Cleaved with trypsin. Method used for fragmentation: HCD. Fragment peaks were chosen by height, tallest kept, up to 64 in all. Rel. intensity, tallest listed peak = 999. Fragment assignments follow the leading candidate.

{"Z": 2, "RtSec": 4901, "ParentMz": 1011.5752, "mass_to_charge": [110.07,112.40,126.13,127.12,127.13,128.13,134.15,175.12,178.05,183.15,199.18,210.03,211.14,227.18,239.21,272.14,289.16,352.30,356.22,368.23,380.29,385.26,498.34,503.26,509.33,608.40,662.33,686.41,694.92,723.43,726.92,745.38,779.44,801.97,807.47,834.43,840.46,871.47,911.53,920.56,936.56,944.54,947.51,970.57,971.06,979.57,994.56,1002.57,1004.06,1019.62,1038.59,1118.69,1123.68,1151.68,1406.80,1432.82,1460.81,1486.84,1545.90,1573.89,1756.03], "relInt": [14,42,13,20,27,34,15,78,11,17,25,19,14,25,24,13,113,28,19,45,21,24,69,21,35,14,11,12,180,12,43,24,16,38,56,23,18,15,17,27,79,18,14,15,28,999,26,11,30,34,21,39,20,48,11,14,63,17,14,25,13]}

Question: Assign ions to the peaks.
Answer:
m/z 175.12: y1 +R
m/z 385.26: y3 +PI
m/z 498.34: y4 +L
m/z 871.47: y7 +PM(+15.99)E
m/z 726.92: y12²⁺
m/z 227.18: b2 +LL
m/z 356.22: b3 +E
m/z 840.46: b7
m/z 1038.59: b9 +VV
m/z 1151.68: b10 +L
m/z 368.23: y3-NH3
m/z 807.47: y7-CH4SO
m/z 920.56: y8-CH4SO
m/z 1019.62: y9-CH4SO
m/z 1118.69: y10-CH4SO
m/z 694.92: y12-CH4SO²⁺
m/z 1460.81: b13-CH4SO
m/z 1573.89: b14-CH4SO
m/z 199.18: a2
m/z 1123.68: a10
m/z 979.57: prec-CH4SO²⁺
m/z 1002.57: prec-H2O²⁺

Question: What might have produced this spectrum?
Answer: LLEVDNRVVLPM(+15.99)ELPIR
How sure: 99%

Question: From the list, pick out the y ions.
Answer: y1, y3, y4, y7 and y12.